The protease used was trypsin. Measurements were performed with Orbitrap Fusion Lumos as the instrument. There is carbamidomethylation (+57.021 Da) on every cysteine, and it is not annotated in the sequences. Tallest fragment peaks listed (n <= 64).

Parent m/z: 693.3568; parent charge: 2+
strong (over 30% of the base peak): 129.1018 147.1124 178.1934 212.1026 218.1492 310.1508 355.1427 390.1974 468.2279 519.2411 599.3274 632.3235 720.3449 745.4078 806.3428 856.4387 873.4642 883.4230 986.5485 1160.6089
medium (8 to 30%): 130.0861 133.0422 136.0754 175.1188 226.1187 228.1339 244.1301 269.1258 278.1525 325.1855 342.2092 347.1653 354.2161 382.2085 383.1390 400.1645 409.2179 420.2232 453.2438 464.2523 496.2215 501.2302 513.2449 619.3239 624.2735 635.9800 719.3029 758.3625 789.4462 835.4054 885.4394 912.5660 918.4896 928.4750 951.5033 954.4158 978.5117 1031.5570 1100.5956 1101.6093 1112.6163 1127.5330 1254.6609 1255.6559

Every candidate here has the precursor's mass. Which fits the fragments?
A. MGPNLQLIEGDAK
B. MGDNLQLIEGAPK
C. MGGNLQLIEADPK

A fits best. b and y ions that find a matching peak: 13 for A, 4 for B and 3 for C.

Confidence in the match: 0.99
Explained peaks:
| m/z | ion |
|---|---|
| 129.1018 | y1-H2O |
| 130.0861 | y1-NH3 |
| 147.1124 | y1 |
| 212.1026 | internal PN |
| 218.1492 | y2 |
| 228.1339 | internal NL |
| 269.1258 | internal GPN |
| 325.1855 | internal PNL |
| 382.2085 | internal GPNL |
| 383.1390 | b4-NH3 |
| 390.1974 | y4 |
| 400.1645 | b4 |
| 453.2438 | internal PNLQ |
| 496.2215 | b5-NH3 |
| 501.2302 | y5-H2O |
| 513.2449 | b5 |
| 519.2411 | y5 |
| 599.3274 | y11²⁺ |
| 619.3239 | y12-NH3²⁺ |
| 624.2735 | b6-NH3 |
| 632.3235 | y6 |
| 745.4078 | y7 |
| 856.4387 | y8-NH3 |
| 873.4642 | y8 |
| 978.5117 | b9-H2O |
| 986.5485 | y9 |
| 1100.5956 | y10 |
| 1254.6609 | y12 |
| 1255.6559 | y12 isotope |